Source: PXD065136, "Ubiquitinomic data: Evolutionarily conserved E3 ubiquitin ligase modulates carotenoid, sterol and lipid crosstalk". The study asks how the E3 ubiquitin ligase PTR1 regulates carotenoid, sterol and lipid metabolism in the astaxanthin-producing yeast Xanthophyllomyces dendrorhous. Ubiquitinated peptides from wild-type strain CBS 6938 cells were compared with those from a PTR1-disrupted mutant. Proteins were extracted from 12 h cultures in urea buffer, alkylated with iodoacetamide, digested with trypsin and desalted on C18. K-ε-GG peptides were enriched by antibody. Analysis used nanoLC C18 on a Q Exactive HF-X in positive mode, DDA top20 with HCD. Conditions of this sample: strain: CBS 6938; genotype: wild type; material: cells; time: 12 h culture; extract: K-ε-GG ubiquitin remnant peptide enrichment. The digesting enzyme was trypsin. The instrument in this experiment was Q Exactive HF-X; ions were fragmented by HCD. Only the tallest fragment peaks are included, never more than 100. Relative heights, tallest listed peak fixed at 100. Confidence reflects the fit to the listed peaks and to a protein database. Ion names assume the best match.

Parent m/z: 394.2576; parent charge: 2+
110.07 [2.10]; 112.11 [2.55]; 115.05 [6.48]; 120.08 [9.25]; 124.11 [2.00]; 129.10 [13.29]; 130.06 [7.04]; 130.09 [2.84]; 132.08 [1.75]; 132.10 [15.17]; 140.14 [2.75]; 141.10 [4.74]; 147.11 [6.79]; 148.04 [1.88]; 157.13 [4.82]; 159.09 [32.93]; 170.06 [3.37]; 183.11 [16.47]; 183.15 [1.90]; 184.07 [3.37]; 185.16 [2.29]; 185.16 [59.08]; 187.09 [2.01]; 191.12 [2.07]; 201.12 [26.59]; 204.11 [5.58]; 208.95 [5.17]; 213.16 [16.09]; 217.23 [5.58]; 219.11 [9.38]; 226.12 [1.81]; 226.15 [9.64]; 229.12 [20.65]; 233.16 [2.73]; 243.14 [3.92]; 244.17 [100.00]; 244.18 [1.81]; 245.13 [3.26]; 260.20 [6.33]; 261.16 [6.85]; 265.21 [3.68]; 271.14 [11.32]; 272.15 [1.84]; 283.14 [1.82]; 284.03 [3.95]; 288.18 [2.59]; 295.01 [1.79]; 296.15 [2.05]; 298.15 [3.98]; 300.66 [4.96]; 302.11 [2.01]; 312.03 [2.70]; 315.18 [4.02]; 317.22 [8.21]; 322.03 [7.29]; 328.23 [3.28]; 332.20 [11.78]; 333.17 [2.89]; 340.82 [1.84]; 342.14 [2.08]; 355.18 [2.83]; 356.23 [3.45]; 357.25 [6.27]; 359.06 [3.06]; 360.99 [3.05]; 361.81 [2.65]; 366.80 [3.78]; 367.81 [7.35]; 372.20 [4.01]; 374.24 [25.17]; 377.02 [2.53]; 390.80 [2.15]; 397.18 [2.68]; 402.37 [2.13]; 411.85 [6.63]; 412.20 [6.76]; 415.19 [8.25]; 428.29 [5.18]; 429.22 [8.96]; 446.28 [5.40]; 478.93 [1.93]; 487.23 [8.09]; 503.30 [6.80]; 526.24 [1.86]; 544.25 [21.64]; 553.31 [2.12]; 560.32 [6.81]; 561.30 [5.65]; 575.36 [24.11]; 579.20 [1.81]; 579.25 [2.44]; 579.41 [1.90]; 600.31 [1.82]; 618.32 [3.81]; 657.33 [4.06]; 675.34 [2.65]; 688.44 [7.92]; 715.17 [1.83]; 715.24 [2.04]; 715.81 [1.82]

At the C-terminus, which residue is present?
K, that is, lysine.

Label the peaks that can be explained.
147.11: y1, 244.17: y2, 357.25: y3, 428.29: y4, 575.36: y5, 288.18: y5²⁺, 688.44: y6, 213.16: b2, 129.10: y1-H2O, 130.09: y1-NH3, 226.15: y2-H2O, 185.16: a2, 332.20: internal-LFA, 120.08: immonium F

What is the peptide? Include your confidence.
1. VLFAIPK - 0.99

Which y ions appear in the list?
y1, y2, y3, y4, y5 and y6.

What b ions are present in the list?
b2.

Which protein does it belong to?
ATP phosphoribosyltransferase (A0A0F7SEB5), residues 31 to 37.